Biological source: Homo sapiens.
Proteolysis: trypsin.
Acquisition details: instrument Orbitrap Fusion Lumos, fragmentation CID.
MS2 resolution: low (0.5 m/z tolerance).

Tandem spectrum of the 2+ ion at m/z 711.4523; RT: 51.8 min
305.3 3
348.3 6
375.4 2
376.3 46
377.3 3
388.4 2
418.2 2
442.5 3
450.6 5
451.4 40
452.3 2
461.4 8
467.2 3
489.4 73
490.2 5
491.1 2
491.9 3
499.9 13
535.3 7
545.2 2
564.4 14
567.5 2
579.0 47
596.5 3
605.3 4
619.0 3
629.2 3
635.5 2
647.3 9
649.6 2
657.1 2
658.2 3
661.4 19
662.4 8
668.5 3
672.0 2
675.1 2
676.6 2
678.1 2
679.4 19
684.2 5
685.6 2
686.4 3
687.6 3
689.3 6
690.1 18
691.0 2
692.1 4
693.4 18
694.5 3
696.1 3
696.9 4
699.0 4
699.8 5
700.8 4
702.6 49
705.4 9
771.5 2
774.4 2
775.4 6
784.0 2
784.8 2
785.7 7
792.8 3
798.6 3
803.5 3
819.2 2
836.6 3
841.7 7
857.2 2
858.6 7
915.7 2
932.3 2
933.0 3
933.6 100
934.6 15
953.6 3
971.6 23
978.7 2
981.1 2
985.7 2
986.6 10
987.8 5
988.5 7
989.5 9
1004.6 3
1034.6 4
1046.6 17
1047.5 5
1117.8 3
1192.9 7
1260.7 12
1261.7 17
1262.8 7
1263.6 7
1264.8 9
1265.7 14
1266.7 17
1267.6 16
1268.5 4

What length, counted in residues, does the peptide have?
Residue count: 8.

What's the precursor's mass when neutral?
1420.890 Da, the result of (m/z minus 1.00728) times 2.

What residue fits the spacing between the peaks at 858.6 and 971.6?
Between the peaks lies a gap of 113.0, matching leucine or isoleucine (L/I), for which the residue mass is 113.1.

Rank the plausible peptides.
[+304.2071]-ALPQGSIK[+304.2071]
How sure: fairly high

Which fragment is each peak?
y1 +K[+304.2071] at 451.4; y2 +I at 564.4; y5 +QGS at 836.6; y6 +P at 933.6; y7 +L at 1046.6; b1 +[+304.2071]-A at 376.3; b2 +L at 489.4; b5 +PQG at 771.5; b6 +S at 858.6; b7 +I at 971.6; b7-H2O at 953.6; a1 at 348.3; a2 at 461.4; a4 at 686.4; prec-H2O^2+ at 702.6; b1 iso1 at 377.3; y1 iso1 at 452.3; y6 iso1 at 934.6; y7 iso1 at 1047.5

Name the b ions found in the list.
b1, b2, b5, b6 and b7.

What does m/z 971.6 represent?
mz=971.6; ion=b7; description=the first 7 residues (ALPQGSI), charge 1+

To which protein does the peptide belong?
Unconventional myosin-XIX (MYO19, Q96H55), residues 916 to 923.